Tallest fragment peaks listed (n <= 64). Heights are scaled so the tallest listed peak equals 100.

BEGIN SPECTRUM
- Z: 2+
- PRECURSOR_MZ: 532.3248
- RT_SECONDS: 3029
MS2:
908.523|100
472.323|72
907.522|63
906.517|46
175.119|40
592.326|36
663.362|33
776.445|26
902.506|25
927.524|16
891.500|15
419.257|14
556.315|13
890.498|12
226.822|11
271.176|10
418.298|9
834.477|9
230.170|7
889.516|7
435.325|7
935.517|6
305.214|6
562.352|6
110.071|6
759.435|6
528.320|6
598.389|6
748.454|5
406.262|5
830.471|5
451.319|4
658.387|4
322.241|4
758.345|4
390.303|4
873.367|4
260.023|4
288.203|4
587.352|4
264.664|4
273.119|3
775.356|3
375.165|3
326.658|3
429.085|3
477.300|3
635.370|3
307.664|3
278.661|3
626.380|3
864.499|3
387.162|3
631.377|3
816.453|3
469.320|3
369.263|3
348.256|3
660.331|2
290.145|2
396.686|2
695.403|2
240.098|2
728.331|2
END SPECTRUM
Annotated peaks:
- y1 +R, 175.119
- y2 +L, 288.203
- y4 +AI, 472.323
- y5 +D, 587.352
- y6 +A, 658.387
- b1 +(+304.21)-T, 406.262
- b2 +A, 477.300
- b3 +D, 592.326
- b4 +A, 663.362
- b5 +I, 776.445
- y2-NH3, 271.176
- a4, 635.370
- a5, 748.454
- whole tag, 305.214
Rank 1: (+304.21)-TADAILR
P(correct): 99%
Formula: C40[13C]7H83N11[15N]2O14
Monoisotopic mass: 1062.6358 Da
Error: -0.7 ppm
Share of listed intensity explained: 34%
Residues the ladder does not order: none
Another precursor seems to contribute: (+304.21)-NHIPAQTLIER (3+, m/z 532.64): b2 556.315, y5 631.377, y6 759.435, y7 830.471, y8 927.524

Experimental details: The protease used was trypsin. Instrument of acquisition: Orbitrap Fusion Lumos.